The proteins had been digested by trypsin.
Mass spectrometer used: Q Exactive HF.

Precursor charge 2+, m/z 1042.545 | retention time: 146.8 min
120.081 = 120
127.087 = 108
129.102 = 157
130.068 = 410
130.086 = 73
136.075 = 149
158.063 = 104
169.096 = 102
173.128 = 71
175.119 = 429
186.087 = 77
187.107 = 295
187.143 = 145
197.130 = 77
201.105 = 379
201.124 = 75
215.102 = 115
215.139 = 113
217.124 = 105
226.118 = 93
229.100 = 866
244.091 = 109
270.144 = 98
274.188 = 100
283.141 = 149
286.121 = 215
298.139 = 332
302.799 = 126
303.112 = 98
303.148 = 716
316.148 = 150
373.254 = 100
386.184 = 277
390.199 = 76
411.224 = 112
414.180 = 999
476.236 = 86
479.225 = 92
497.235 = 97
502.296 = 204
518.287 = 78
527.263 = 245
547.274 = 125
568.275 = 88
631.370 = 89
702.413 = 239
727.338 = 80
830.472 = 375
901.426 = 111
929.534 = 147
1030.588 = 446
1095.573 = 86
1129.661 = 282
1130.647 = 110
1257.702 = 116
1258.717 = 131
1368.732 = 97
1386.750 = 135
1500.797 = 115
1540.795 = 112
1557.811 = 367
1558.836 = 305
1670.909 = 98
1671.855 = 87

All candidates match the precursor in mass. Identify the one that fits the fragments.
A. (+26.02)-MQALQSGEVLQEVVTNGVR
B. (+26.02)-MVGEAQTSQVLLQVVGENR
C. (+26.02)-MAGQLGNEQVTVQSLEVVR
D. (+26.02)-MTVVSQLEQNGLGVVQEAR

Answer: C
b and y ions that find a matching peak: 4 for A, 2 for B, 19 for C and 3 for D.

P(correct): 90%
What each peak is:
a1: 130.068
b1: 158.063
internal VT-CO: 173.128
y1: 175.119
internal GQ: 186.087
a2: 201.105
internal VT: 201.124
b2: 229.100
internal NE: 244.091
y2: 274.188
b3: 286.121
y3: 373.254
a4: 386.184
b4: 414.180
y4: 502.296
b5: 527.263
y6: 702.413
y7: 830.472
y8: 929.534
y9: 1030.588
y10: 1129.661
y11: 1257.702
y12-H2O: 1368.732
y12: 1386.750
y13: 1500.797
y14-NH3: 1540.795
y14: 1557.811
y15: 1670.909